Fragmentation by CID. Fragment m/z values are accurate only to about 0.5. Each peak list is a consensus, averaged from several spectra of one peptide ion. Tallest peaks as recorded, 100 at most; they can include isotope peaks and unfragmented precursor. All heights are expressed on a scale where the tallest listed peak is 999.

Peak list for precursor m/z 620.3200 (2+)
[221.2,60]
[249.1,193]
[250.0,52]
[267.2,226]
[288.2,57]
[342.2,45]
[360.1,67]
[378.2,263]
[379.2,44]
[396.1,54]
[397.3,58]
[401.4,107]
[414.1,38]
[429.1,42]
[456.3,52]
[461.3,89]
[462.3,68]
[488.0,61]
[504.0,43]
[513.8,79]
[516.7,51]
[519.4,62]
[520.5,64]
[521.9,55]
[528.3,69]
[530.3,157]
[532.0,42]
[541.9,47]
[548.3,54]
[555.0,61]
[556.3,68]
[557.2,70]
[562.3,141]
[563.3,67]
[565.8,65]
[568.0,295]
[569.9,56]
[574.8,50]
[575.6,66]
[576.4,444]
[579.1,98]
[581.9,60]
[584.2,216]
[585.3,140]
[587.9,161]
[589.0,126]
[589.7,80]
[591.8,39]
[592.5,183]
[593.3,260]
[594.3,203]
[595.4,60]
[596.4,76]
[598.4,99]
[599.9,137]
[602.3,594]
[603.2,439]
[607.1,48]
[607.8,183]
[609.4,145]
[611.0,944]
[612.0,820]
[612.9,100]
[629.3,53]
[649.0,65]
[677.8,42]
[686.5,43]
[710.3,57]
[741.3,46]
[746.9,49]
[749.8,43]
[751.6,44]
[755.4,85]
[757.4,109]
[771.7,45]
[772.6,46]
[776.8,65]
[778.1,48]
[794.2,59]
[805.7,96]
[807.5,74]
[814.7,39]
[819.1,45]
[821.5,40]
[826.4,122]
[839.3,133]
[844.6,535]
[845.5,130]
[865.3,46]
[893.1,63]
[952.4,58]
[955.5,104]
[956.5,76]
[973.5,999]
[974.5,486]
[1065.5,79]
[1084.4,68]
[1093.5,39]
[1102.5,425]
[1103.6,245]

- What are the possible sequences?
  HEESQVELLR
Match probability: 0.99

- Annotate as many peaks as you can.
  249.1 [b2-H2O]; 267.2 [b2]; 288.2 [y2]; 378.2 [b3-H2O]; 379.2 [b3-H2O isotope]; 396.1 [b3]; 401.4 [y3]; 530.3 [y4]; 593.3 [b5-H2O]; 629.3 [y5]; 710.3 [b6]; 757.4 [y6]; 826.4 [y7-H2O]; 839.3 [b7]; 844.6 [y7]; 845.5 [y7 isotope]; 952.4 [b8]; 955.5 [y8-H2O]; 973.5 [y8]; 974.5 [y8 isotope]; 1065.5 [b9]; 1102.5 [y9]; 1103.6 [y9 isotope]